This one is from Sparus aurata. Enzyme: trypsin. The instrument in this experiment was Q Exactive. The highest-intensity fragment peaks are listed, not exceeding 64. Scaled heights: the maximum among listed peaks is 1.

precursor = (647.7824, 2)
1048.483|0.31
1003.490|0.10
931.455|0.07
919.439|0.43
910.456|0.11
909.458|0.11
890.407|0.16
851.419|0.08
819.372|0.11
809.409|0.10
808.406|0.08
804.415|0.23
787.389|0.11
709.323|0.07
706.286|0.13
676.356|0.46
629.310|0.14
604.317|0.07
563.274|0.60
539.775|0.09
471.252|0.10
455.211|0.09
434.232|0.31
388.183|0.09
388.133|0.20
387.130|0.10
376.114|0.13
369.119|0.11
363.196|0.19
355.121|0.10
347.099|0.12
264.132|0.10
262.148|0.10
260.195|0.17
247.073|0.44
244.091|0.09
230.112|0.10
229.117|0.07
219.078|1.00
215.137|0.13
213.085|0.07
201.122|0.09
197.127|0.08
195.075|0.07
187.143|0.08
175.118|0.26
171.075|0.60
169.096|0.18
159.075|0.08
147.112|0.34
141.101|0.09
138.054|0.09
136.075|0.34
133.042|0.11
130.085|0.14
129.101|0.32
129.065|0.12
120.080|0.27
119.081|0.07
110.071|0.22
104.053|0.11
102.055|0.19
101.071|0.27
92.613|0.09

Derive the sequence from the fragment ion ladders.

The 2+ precursor ion, m/z 647.7824, has neutral mass 1293.550 Da.

y ions: C-terminus first, starting mass water plus a proton (19.018):
y1 175.118: +156.100 = R
y2 262.148: +87.030 = S
y3 363.196: +101.048 = T
y4 434.232: +71.036 = A
y5 563.274: +129.042 = E
y6 676.356: +113.082 = L/I
y7 804.415: +128.059 = Q
y8 919.439: +115.024 = D
y9 1048.483: +129.044 = E
Gap between the last y ion and the whole peptide (MH+): 246.07 = perhaps D + M (order unknown)

b ions: N-terminus first, starting mass one proton (1.007):
b2 247.073: +246.066 = perhaps D + M (order unknown)
b3 376.114: +129.041 = E

Putting the steps together: {246.066}EDQLEATSR. This is not a full sequence. L = Leu or Ile.

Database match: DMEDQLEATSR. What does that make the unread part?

- DM: calculated 246.067, observed 246.066
The peptide's calculated mass is 1293.551 Da.

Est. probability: 99%
Fragment annotation:
Imm-Q: 101.071
Imm-E: 102.055
Imm-M: 104.053
y1: 175.118
a2: 219.078
internal DQ: 244.091
b2: 247.073
y2: 262.148
y3: 363.196
b3: 376.114
y4: 434.232
y5: 563.274
y6: 676.356
y7-17: 787.389
y7: 804.415
y8: 919.439
y9: 1048.483